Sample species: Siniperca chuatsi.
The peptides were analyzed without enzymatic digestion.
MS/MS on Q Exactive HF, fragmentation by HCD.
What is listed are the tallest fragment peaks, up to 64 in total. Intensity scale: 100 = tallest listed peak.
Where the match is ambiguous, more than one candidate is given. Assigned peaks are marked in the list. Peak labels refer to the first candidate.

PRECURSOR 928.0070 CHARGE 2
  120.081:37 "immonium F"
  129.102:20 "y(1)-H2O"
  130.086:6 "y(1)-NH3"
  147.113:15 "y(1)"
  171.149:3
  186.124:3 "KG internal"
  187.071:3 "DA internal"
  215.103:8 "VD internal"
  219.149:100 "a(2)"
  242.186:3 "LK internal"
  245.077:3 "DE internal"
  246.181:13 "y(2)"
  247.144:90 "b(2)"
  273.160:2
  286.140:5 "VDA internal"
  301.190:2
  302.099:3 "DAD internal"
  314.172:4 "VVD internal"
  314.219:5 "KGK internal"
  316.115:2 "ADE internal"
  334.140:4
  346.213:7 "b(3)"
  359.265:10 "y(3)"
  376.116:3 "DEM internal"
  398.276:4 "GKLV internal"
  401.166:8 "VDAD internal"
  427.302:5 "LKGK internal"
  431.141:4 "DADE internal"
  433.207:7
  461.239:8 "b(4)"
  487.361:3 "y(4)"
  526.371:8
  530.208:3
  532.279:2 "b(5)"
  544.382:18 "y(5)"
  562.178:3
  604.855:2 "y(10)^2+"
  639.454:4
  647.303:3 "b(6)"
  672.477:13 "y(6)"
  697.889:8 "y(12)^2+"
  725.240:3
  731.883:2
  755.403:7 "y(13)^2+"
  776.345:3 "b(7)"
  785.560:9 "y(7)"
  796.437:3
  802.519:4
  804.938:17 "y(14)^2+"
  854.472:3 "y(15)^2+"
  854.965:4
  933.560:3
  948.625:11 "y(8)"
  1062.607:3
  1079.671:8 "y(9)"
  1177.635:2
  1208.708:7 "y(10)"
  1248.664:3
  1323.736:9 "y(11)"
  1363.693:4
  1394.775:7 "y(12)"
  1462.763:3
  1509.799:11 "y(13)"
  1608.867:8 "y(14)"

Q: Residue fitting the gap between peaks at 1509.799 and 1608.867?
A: The spacing of 99.068 matches valine (V), whose residue mass is 99.068.

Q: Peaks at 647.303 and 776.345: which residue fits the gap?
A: That is a gap of 129.042, so it matches glutamate (E) (residue mass 129.043).

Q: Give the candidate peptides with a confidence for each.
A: FVVDADEMYLKGKLVK
Conf.: 0.99
Competing matches: nothing close

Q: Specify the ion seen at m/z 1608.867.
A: m/z 1608.867: y(14), the last 14 residues (VDADEMYLKGKLVK), charge 1+.

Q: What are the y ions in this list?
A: y1, y2, y3, y4, y5, y6, y7, y8, y9, y10, y11, y12, y13, y14 and y15.

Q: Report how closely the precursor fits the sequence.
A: Compared with the calculated m/z (928.0053), the error amounts to +1.8 ppm.